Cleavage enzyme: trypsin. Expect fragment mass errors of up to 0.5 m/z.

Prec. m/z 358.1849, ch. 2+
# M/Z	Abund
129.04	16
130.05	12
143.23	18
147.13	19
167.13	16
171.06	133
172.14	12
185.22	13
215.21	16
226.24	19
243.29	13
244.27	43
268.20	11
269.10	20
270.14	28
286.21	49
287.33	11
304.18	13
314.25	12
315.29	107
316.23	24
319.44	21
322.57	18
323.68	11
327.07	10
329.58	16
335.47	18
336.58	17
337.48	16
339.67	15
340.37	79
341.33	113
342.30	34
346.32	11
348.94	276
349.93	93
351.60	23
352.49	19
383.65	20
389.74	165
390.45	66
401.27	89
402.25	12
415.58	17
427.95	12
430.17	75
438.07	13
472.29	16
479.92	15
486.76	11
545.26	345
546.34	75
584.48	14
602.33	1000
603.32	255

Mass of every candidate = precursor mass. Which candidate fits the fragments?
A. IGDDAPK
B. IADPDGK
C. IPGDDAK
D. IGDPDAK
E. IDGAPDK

Answer: A (IGDDAPK). Per candidate, the matched b and y ions number 11 for A, 4 for B, 4 for C, 8 for D and 7 for E.

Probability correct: 0.99
Labelled peaks: 244.27: y_2, 315.29: y_3, 430.17: y_4, 545.26: y_5, 602.33: y_6, 171.06: b_2, 286.21: b_3, 401.27: b_4, 402.25: b_4 iso1, 546.34: y_5 iso1, 603.32: y_6 iso1